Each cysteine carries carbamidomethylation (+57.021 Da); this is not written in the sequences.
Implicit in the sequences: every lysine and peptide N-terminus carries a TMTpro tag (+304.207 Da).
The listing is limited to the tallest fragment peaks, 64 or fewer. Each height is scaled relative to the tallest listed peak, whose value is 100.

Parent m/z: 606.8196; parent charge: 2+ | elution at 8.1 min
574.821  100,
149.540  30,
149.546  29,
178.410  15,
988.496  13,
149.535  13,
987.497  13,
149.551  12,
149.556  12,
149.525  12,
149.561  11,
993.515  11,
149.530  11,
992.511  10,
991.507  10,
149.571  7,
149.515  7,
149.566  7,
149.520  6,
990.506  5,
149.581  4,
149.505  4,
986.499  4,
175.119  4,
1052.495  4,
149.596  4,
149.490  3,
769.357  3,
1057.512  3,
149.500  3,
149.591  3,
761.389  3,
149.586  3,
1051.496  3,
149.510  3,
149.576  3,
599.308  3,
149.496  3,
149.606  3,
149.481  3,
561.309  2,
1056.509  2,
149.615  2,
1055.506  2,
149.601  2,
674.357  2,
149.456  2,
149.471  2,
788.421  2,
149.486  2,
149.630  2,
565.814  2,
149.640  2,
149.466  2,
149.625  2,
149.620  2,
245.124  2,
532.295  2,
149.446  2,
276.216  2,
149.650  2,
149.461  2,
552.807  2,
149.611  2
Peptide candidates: {"M(ox)SQANVSR": "55%"}
Neutral mass: 1211.625 Da
Assignments:
parent-CH4SO++: 574.821
y1: 175.119
y7: 761.389
y6: 674.357
b5-CH4SO: 788.421
y2-NH3: 245.124

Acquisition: Sample species: Homo sapiens. Sample conditions: strain: HCT116; material: cell lysate; extract: soluble fraction after 48-58 °C heat gradient; multiplexed treatments: water control, O-acetyl-ADP-ribose, ADP-ribose, nicotinamide, NAD, AMP (1 mM each). Protease for the digest: trypsin. Instrument: Orbitrap Fusion Lumos; fragmentation: HCD.